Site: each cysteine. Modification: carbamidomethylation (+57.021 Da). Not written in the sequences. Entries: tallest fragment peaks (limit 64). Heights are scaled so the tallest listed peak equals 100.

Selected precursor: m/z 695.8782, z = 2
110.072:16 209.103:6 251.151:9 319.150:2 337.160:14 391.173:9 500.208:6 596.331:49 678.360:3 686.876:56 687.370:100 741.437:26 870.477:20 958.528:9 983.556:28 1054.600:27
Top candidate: QAHALEGQVGRPK (0.90)
Modifications: none; Calculated monoisotopic mass: 1389.7477 Da; Bond coverage: 5 of 12; Order taken from the database: Q1-A2, G7-K13
Peak assignments:
mz,ion
110.072,immonium H
209.103,internal-AH
319.150,b3-H2O
337.160,b3
391.173,b4-NH3
596.331,y11(2+)
686.876,precursor-H2O(2+)
687.370,precursor-NH3(2+)
741.437,y7
870.477,y8
983.556,y9
1054.600,y10

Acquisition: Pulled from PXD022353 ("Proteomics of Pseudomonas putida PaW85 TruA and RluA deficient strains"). In terms of species, the sample is from Pseudomonas putida KT2440. The sample: strain: PaW85 (KT2440 isogenic); material: whole cells; genotype: wild type; medium: M9 glucose + casamino acids; time: mid-log phase. Protease used: trypsin. Mass spectrometer: LTQ Orbitrap XL.